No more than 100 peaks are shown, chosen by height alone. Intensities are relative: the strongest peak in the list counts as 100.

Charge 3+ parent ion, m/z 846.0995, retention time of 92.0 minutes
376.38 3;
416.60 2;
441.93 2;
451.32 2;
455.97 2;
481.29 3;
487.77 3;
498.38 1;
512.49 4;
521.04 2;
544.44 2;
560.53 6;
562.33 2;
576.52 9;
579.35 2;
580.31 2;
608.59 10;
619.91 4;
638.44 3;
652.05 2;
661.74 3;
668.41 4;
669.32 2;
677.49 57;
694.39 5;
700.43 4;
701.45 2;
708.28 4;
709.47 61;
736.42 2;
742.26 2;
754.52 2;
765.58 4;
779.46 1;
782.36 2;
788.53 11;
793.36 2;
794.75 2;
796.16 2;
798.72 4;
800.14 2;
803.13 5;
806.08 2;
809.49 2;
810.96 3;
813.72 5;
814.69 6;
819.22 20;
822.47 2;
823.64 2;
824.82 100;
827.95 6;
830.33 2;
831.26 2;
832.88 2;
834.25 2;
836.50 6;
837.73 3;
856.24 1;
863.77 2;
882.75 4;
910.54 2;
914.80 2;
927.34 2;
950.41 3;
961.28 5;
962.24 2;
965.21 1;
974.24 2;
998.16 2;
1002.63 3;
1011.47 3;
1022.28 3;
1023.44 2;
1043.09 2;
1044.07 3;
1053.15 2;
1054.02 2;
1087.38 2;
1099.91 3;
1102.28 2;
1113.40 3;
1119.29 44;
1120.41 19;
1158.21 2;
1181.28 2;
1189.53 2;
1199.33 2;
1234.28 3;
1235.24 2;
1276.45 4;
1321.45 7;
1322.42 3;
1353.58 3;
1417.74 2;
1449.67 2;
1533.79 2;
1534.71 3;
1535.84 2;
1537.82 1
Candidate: (tmt)-IREGM(ox)AALQSDPWQQELYR (99%)
PTMs: a TMT 6/10/11-plex tag on the N-terminus and oxidation on M5
Monoisotopic mass: 2535.2743 Da
Explained intensity: 33%
Backbone bonds with an ion: 7 of 18
Organism: Homo sapiens
Neutral mass: 2535.277 Da
Stretches of unproven order: I1-Q9, S10-D11, Q15-E16, Y18-R19
Fragment annotation: y3 451.32; b2-H2O 481.29; b9 2+ 608.59; y5 708.28; b11 2+ 709.47; y6-NH3 819.22; y6 836.50; y7 1022.28; y7 isotope 1023.44; b17 2+ 1099.91; y8 1119.29; y8 isotope 1120.41; y10 1321.45; y10 isotope 1322.42; b11 1417.74

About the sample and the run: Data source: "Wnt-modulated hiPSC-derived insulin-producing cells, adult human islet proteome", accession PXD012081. Derived from Homo sapiens. Recorded for this sample: run type: fraction series; material: hiPSC-derived pancreatic endocrine cells and adult pancreatic islets (mixed in TMT pool); extract: basic pH reversed-phase peptide fraction. Peptides were generated by digestion with trypsin. Setup: Orbitrap Fusion, CID. Fragments were measured at unit resolution, so match them within 0.5 m/z.